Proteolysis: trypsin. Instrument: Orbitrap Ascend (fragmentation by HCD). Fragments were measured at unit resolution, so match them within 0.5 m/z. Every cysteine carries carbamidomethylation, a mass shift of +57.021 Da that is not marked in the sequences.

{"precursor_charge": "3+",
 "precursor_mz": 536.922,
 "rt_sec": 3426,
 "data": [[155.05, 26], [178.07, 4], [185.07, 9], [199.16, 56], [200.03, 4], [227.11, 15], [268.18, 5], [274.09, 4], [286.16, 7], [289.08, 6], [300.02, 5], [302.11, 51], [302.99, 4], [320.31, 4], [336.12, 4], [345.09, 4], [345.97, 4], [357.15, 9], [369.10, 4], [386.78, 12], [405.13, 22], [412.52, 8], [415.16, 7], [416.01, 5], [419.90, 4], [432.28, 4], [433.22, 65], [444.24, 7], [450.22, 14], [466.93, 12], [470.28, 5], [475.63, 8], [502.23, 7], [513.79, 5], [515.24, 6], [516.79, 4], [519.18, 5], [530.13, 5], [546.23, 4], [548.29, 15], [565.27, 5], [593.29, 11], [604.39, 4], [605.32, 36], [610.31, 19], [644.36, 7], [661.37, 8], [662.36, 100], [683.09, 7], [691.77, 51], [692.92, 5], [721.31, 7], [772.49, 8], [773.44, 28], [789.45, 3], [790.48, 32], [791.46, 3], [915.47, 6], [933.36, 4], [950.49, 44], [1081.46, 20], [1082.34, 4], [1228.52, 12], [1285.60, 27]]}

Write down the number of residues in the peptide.
14 amino acid residues.

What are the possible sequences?
IIPGFMCQGGDFTR[Label:13C(6)15N(4)] [0.99]

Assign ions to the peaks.
| m/z | ion |
|---|---|
| 662.36 | y(6) |
| 433.22 | y(3) |
| 199.16 | a(2) |
| 691.77 | y(12)^2+ |
| 950.49 | y(8) |
| 605.32 | y(5) |
| 790.48 | y(7) |
| 773.44 | y(7)-NH3 |
| 1285.60 | y(11) |
| 1081.46 | y(9) |
| 548.29 | y(4) |
| 227.11 | b(2) |
| 386.78 | y(7)-H2O^2+ |
| 1228.52 | y(10) |
| 466.93 | y(8)-H2O^2+ |
| 185.07 | y(1) |
| 475.63 | y(8)^2+ |
| 644.36 | y(6)-H2O |
| 415.16 | y(3)-H2O |
| 286.16 | y(2) |
| 268.18 | y(2)-H2O |
| 1082.34 | y(9) isotope |
| 933.36 | y(8)-NH3 |
| 791.46 | y(7) isotope |

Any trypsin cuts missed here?
None were missed.